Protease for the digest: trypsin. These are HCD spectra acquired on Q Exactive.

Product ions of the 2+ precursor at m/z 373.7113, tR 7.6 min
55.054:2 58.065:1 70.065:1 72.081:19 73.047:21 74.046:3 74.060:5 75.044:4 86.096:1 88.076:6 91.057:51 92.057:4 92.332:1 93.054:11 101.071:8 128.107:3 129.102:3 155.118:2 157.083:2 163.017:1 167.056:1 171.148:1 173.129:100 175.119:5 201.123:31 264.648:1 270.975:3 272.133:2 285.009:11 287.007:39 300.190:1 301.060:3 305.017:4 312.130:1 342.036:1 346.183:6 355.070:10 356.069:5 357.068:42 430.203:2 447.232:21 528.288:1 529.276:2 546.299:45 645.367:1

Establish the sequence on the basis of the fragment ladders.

The precursor, m/z 373.7113 with charge state 2+, has neutral mass 745.408 Da.

y series | from C-terminus | start H2O + H+ (19.018):
y1 175.119: +156.101 = R
y3 346.183: +171.064 = a gap that fits G + N (order open)
y4 447.232: +101.049 = T
y5 546.299: +99.067 = V
y6 645.367: +99.068 = V
Remaining mass between the last y ion and MH+: 101.05 = T

b series, read from the N-terminus, starting from a proton (1.007):
b2 201.123: +200.116 = a gap that fits L/I + S, or T + V (order open)
b3 300.190: +99.067 = V

Partial sequence: TVVT<171.064>R.

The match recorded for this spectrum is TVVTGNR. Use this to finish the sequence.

GN weighs 171.064, for the gap of 171.064.
Total: 745.408 Da calculated, 745.408 Da from the precursor.

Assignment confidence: 99%
Fragment matches: {"72.081": "Imm-V", "74.060": "a1", "173.129": "a2", "175.119": "y1", "201.123": "b2", "264.648": "y5-18^2", "272.133": "y2-17", "300.190": "b3", "346.183": "y3", "430.203": "y4-17", "447.232": "y4", "528.288": "y5-18", "529.276": "y5-17", "546.299": "y5", "645.367": "y6"}